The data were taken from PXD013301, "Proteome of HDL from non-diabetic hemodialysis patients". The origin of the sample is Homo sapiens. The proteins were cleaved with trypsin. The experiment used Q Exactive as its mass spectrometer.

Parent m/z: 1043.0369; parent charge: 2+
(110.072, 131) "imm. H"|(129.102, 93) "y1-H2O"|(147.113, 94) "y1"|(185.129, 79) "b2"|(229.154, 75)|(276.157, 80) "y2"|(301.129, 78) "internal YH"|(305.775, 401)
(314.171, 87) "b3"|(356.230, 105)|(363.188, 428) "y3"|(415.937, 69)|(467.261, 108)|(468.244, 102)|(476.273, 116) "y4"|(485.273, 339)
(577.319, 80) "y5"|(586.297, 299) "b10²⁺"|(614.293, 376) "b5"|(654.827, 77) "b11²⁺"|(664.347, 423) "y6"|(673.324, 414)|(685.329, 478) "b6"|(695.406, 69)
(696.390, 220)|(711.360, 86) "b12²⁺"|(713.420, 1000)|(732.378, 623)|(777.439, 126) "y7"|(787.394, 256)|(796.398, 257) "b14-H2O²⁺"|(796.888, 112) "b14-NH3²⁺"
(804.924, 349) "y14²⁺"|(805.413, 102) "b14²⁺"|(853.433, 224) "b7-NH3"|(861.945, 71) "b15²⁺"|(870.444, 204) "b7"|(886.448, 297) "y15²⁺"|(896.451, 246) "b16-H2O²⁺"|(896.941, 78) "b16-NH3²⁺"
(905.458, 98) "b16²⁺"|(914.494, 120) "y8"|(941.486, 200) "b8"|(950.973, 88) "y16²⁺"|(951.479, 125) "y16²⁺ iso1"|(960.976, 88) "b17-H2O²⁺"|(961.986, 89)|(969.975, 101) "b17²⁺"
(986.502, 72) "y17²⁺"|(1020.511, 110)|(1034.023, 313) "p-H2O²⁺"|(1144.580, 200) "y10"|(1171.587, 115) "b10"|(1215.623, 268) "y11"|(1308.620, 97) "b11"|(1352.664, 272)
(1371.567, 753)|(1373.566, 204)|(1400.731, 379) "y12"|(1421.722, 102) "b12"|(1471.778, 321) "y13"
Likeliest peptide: LAEYHAK[+57.0215]ATEHLSTLSEK
How sure: high
Runners-up: none
Modified residues: carbamidomethylation on K7 | Molecular formula: C91H145N25O31 | Theoretical neutral mass: 2084.0538 Da | Bond coverage: 16 of 17 | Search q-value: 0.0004 | Neutral mass: 2084.059 Da | Order not fixed by the main ion series: T9-E10